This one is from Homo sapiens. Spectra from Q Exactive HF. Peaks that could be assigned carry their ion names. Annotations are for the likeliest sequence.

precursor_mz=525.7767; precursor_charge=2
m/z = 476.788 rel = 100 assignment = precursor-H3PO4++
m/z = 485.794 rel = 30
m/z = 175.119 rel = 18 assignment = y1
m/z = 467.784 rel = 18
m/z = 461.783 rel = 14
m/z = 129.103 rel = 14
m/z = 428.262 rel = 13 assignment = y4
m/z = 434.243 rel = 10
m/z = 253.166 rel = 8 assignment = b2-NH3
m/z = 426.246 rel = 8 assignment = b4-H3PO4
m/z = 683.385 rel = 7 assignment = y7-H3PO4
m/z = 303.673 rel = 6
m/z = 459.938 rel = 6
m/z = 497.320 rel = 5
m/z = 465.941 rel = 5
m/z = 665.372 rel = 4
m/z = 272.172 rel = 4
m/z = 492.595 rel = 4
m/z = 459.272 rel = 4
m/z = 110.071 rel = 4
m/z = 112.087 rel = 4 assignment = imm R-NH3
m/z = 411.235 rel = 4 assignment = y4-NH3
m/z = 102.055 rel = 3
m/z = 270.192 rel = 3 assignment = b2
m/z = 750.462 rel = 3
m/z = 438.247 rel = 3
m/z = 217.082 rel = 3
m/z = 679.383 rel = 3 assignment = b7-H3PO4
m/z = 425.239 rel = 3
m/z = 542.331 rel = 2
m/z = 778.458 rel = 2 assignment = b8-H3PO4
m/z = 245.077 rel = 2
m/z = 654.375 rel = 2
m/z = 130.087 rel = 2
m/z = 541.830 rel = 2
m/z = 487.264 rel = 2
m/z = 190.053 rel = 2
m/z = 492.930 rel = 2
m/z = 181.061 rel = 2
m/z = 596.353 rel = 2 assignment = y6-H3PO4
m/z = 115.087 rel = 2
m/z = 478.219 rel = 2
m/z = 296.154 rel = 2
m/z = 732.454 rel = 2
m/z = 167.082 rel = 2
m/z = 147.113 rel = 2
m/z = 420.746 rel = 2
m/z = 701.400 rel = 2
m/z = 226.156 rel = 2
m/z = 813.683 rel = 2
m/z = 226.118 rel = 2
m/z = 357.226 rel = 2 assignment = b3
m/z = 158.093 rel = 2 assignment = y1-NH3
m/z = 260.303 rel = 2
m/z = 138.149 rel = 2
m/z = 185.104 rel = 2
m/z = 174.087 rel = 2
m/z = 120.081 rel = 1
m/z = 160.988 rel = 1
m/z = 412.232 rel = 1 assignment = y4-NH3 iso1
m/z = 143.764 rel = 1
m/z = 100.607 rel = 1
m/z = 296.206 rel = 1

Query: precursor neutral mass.
Using (m/z − 1.00728) × 2, the mass is 1049.539 Da.

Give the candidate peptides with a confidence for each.
LRSS(ph)VPGVR
ID confidence: probable

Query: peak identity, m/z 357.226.
m/z: 357.226 | Ion: b3 | Description: the first 3 residues (LRS), charge 1+

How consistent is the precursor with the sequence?
The calculated value is m/z 525.7764, and the resulting error is +0.5 ppm.

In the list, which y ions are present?
y1 and y4.